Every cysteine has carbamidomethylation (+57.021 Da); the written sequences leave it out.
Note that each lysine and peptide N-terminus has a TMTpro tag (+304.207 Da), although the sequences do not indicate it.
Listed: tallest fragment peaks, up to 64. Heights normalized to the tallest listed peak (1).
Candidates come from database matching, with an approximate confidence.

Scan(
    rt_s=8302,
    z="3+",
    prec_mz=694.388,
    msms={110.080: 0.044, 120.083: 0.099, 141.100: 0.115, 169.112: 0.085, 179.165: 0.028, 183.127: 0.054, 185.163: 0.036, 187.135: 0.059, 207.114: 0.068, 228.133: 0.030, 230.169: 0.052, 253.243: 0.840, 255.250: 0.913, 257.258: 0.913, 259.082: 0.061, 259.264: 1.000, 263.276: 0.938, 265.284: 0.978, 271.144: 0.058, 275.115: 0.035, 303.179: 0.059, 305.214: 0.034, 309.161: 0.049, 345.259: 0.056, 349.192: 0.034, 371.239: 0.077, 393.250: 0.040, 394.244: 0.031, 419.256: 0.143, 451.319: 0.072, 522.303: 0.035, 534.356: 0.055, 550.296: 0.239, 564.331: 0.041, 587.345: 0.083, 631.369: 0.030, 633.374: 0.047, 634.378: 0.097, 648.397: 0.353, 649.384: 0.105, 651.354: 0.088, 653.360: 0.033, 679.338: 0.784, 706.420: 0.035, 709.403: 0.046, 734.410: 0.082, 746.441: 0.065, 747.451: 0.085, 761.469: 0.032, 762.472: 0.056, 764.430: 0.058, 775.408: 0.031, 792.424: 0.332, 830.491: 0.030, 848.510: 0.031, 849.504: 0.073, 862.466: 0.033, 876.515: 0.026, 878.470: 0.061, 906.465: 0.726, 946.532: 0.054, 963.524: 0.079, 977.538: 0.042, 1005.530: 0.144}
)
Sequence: NMELNVLDSLNT(-18.01)K, probable
Elemental formula: C78[13C]14H155N19[15N]4O28S; Theoretical neutral mass: 2080.1484 Da; Matched intensity: 28%; Bonds covered: 10 of 12; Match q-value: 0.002
Labelled peaks:
451.319 → y1+
534.356 → y2+
648.397 → y3+
848.510 → y5+
419.256 → b1+
550.296 → b2+
679.338 → b3+
792.424 → b4+
906.465 → b5+
1005.530 → b6+
631.369 → y3-NH3+
522.303 → a2+
764.430 → a4+
878.470 → a5+
977.538 → a6+
305.214 → intact tag

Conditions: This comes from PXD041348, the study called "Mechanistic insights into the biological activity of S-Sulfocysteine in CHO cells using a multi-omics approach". Taxonomy: Cricetulus griseus. The proteins were cleaved with trypsin. Spectrometer: timsTOF Pro.